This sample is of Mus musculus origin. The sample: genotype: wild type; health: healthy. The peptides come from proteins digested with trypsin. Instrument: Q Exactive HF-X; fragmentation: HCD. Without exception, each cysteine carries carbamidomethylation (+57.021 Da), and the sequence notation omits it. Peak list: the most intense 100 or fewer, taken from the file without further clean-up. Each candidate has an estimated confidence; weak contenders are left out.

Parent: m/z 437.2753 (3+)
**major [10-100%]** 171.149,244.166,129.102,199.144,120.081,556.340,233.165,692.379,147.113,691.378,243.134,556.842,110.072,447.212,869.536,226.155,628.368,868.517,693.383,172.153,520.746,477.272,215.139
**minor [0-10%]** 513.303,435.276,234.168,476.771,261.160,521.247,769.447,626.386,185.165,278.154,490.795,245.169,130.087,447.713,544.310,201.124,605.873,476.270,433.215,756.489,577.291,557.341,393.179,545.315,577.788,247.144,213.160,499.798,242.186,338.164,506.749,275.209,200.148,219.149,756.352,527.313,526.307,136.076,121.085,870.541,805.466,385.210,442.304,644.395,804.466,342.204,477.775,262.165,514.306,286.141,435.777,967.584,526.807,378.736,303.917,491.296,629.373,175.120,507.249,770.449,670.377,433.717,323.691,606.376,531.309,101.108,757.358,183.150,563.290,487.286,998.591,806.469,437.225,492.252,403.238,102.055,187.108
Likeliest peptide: VVLELKADVVPK (99%)
Theoretical neutral mass: 1308.8017 Da
Mass error: +1.8 ppm
Intensity explained: 54%
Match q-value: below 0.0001
Source protein: Peptidyl-prolyl cis-trans isomerase F, mitochondrial (Ppif, Q99KR7)
Organism: Mus musculus
Measured neutral mass: 1308.804 Da
Interpreted peaks: 171.149 a(2), 244.166 y(2), 129.102 y(1)-18, 199.144 b(2), 556.340 y(10)(2+), 147.113 y(1), 243.134 internal LE, 556.842 y(10)(2+) M+1, 226.155 y(2)-18, 628.368 y(6), 868.517 b(8), 172.153 a(2) M+1, 215.139 internal LE-28, 435.276 y(8)(2+), 185.165 internal VL-28, 490.795 y(9)-18(2+), 245.169 y(2) M+1, 130.087 y(1)-17, 605.873 y(11)(2+), 557.341 y(10)(2+) M+2, 213.160 internal VL, 499.798 y(9)(2+), 242.186 internal LK, 200.148 b(2) M+1, 385.210 internal ADVV, 442.304 y(4), 342.204 internal VLE, 286.141 internal ADV, 435.777 y(8)(2+) M+1, 967.584 b(9), 378.736 y(7)(2+), 491.296 y(9)-18(2+) M+1, 629.373 y(6) M+1, 606.376 y(11)(2+) M+1, 101.108 imm(K), 998.591 y(9), 102.055 imm(E)